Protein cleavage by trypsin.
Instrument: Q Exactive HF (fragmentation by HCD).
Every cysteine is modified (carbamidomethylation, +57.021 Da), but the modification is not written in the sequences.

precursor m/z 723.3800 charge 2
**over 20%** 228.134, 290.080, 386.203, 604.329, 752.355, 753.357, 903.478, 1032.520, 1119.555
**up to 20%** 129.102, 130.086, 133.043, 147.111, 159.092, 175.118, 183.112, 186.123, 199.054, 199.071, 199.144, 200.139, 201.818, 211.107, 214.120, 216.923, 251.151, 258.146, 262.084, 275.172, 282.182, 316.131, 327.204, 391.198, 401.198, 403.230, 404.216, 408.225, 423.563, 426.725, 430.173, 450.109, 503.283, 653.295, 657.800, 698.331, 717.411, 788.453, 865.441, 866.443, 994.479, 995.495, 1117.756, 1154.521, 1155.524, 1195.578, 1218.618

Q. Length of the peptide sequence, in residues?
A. The peptide is 13 residues long.

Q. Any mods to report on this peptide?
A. No.

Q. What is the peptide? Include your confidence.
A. LNVSEDALTVEQK
Certainty: 99%

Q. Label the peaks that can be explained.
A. 228.134 is b2, 1119.555 is y10, 604.329 is y5, 903.478 is y8, 386.203 is y3-H2O, 1032.520 is y9, 211.107 is b2-NH3, 1218.618 is y11, 404.216 is y3, 788.453 is y7, 327.204 is b3, 503.283 is y4, 186.123 is NV-CO internal, 717.411 is y6, 258.146 is y2-NH3, 130.086 is y1-NH3, 275.172 is y2, 129.102 is y1-H2O, 147.111 is y1, 214.120 is NV internal, 200.139 is a2

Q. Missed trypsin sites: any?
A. No site was missed.

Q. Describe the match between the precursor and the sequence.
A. +3.1 ppm, based on a calculated m/z of 723.3777.

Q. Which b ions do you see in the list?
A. b2 and b3.

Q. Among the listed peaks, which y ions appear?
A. y1, y2, y3, y4, y5, y6, y7, y8, y9, y10 and y11.